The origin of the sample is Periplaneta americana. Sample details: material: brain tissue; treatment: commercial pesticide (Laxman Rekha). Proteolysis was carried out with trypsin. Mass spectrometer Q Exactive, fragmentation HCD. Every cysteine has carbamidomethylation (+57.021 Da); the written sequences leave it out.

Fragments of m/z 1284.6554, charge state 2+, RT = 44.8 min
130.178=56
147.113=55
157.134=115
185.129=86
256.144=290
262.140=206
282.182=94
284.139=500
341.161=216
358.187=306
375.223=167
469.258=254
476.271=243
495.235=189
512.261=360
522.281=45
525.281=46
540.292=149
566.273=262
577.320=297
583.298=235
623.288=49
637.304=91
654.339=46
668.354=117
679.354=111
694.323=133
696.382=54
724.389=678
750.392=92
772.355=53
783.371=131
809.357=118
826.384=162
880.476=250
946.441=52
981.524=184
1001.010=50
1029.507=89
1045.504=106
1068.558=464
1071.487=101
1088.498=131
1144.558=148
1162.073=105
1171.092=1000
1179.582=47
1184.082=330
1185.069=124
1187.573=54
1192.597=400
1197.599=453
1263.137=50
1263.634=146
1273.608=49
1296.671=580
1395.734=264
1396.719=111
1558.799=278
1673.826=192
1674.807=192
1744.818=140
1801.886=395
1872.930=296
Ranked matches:
1) AIPWGK(+43.01)AGADYVVESTGVFTTIDK: 90%
Modified residues: carbamylation on K6 | Theoretical neutral mass: 2567.2908 Da | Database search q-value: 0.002 | Measured neutral mass: 2567.296 Da
Labelled peaks:
147.113	y1
157.134	a2
185.129	b2
256.144	internal PW-CO
262.140	y2
282.182	b3
284.139	internal PW
341.161	internal PWG
375.223	y3
476.271	y4
512.261	internal PWGK(+43.01)
525.281	b5
577.320	y5
583.298	internal PWGK(+43.01)A
679.354	b6-NH3
696.382	b6
724.389	y6
750.392	b7-NH3
880.476	y8
981.524	y9
1068.558	y10
1179.582	y11-H2O
1184.082	y22-NH3²⁺
1192.597	y22²⁺
1197.599	y11
1296.671	y12
1395.734	y13
1558.799	y14
1673.826	y15
1801.886	y17
1872.930	y18